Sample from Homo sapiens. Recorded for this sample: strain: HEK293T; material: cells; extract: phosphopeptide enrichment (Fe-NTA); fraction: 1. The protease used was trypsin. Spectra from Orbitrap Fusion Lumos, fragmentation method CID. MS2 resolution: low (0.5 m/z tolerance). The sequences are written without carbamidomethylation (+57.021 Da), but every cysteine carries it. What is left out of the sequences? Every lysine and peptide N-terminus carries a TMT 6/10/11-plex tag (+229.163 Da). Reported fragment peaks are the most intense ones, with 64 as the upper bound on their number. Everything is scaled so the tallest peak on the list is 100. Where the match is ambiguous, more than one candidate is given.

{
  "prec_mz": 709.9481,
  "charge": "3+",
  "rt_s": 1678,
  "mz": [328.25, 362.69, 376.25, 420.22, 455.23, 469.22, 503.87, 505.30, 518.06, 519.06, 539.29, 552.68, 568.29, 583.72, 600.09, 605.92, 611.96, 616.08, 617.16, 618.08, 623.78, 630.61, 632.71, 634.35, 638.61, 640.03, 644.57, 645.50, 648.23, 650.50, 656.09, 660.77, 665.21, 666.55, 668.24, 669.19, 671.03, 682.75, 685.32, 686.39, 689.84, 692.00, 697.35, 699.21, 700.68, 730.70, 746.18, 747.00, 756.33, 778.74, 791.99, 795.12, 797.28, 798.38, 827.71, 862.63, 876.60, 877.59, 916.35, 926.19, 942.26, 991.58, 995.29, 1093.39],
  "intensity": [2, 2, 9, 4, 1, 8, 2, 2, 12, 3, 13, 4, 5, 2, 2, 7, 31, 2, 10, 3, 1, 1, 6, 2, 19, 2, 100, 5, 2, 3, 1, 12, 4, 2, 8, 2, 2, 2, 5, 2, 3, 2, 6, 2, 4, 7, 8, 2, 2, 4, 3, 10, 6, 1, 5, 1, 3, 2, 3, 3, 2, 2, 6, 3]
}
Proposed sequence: ARES[+79.9663]S[+79.9663]DS[+79.9663]EEEYK, probability 85% / none of these, probability 15%
Modifications: phosphorylation on S4, phosphorylation on S5 and phosphorylation on S7 | Theoretical neutral mass: 2126.8253 Da | Bond coverage: 5 of 11 | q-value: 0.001 | Source protein: Histone-lysine N-methyltransferase SETD2 (SETD2, Q9BYW2) | Location: 455-466 | Protein's organism: Homo sapiens | Neutral mass: 2126.822 Da
Fragment annotation:
| m/z | ion |
|---|---|
| 376.25 | y_1+ |
| 469.22 | b_6-H3PO4++ |
| 518.06 | b_6++ |
| 539.29 | y_2+ |
| 552.68 | b_7-H3PO4++ |
| 568.29 | b_3-H2O+ |
| 617.16 | b_8-H3PO4++ |
| 668.24 | y_3+ |
| 669.19 | y_3+ isotope |
| 730.70 | b_9++ |
| 746.18 | b_10-H3PO4++ |
| 795.12 | b_10++ |
| 797.28 | y_4+ |
| 798.38 | y_4+ isotope |
| 1093.39 | y_6+ |